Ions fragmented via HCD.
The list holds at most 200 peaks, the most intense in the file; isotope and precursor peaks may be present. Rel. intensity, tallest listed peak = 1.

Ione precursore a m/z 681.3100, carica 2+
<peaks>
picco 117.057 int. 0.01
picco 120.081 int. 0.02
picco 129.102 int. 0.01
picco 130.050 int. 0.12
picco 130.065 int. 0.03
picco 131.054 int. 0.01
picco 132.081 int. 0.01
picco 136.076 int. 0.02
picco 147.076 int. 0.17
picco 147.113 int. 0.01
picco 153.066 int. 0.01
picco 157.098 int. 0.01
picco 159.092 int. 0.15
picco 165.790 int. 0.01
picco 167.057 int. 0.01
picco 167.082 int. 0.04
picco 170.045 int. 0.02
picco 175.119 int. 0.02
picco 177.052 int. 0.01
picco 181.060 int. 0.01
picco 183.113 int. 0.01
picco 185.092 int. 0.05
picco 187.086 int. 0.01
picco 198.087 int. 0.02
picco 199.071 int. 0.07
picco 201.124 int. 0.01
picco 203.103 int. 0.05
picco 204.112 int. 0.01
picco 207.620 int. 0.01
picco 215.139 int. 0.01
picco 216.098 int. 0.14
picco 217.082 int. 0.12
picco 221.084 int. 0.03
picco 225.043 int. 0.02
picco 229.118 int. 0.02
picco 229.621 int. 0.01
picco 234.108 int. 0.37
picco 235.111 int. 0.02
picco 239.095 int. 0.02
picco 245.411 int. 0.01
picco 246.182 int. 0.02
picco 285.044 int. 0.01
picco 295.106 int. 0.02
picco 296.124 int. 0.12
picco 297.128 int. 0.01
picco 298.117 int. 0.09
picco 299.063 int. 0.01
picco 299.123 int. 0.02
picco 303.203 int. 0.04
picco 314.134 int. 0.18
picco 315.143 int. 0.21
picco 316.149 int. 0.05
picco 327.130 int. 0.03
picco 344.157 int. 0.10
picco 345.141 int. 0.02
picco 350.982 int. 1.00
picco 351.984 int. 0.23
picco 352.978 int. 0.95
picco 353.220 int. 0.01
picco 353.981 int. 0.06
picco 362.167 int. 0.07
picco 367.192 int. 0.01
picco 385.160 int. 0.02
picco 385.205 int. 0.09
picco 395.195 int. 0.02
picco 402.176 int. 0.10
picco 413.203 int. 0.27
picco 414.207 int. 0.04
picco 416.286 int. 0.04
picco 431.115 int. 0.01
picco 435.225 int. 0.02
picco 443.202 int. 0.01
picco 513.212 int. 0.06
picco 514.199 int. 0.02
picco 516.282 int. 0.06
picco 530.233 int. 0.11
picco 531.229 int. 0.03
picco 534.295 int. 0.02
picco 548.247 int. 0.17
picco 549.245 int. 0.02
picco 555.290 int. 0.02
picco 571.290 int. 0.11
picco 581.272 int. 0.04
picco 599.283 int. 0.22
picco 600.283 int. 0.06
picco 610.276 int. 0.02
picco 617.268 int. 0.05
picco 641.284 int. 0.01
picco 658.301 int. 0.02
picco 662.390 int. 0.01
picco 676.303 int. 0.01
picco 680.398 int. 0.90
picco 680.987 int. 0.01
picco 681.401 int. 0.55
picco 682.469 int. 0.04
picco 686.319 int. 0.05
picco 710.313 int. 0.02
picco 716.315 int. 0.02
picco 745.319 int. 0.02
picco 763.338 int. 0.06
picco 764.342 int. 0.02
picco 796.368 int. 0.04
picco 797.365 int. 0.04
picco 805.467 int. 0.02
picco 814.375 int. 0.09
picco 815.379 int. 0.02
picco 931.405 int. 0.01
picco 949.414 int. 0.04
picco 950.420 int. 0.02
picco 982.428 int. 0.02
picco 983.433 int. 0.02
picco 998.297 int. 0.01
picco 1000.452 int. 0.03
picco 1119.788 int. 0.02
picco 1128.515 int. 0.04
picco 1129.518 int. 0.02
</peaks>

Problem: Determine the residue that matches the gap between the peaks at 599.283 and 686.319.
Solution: That is a gap of 87.036, so it matches serine (S) (residue mass 87.032).

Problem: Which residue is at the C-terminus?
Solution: Residue: glutamine (Q).

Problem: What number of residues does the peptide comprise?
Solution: 11 residues long.

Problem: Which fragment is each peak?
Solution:
y1: 147.076
y2: 234.108
y3: 362.167
y4: 548.247
y5: 676.303
y6: 763.338
y7: 949.414
b2: 185.092
b3: 314.134
b4: 413.203
b5: 599.283
b6: 686.319
b7: 814.375
b8: 1000.452
b9: 1128.515
y1-NH3: 130.050
y2-H2O: 216.098
y2-NH3: 217.082
y3-H2O: 344.157
y3-NH3: 345.141
y4-H2O: 530.233
y5-H2O: 658.301
y6-H2O: 745.319
y7-H2O: 931.405
b2-H2O: 167.082
b3-H2O: 296.124
b4-H2O: 395.195
b5-H2O: 581.272
b7-H2O: 796.368
b8-NH3: 983.433
a2: 157.098
a4: 385.205
a5: 571.290
int(EV-CO): 201.124
int(EV): 229.118
int(QW): 315.143
int(SEV): 316.149
int(WSQ): 402.176
int(QWQ): 443.202
W immonium: 159.092
y1-NH3+i: 131.054
y2+i: 235.111
b3-H2O+i: 297.128
b4+i: 414.207
y4+i: 549.245
b5+i: 600.283
y6+i: 764.342
b7+i: 815.379
y7+i: 950.420
b9+i: 1129.518

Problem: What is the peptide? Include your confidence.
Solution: PSEVWSQWQSQ
Conf.: confident

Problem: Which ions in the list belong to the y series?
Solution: y1, y2, y3, y4, y5, y6 and y7.

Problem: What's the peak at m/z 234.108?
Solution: What appears at m/z 234.108 is y2, namely the last 2 residues (SQ), charge 1+.

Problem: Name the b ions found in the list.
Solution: b2, b3, b4, b5, b6, b7, b8 and b9.